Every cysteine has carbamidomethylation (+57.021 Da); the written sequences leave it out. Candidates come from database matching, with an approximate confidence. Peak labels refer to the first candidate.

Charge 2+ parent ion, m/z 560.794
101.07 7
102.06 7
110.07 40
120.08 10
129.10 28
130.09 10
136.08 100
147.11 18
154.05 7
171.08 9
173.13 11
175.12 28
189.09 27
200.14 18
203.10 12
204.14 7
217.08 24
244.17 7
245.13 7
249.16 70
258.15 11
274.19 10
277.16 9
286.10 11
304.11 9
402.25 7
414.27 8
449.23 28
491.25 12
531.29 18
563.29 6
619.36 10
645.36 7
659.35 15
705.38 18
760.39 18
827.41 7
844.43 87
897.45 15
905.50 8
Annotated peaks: {"y1": 175.12, "y3": 402.25, "y4": 531.29, "y5": 659.35, "y7": 844.43, "b2": 277.16, "y7-NH3": 827.41, "a2": 249.16, "imm(Q)": 101.07, "imm(E)": 102.06, "imm(Y)": 136.08}
Peptide: YIGQQENLR
Assignment confidence: 0.99
Calculated monoisotopic mass: 1119.5673 Da
Explained intensity: 47%
Taxon: Candida albicans
Apparently also in the isolation window: SESITITNEK [z=2] - y1 147.11, b2 217.08, b3 304.11, y4 491.25, y6 705.38, y8 905.50

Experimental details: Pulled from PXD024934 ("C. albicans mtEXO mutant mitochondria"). Sampled organism(s): Candida albicans. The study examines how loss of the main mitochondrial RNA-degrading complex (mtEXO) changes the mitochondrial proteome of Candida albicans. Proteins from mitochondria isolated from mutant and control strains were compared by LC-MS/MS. Proteolysis was carried out with trypsin. Measured on LTQ Orbitrap Elite (HCD).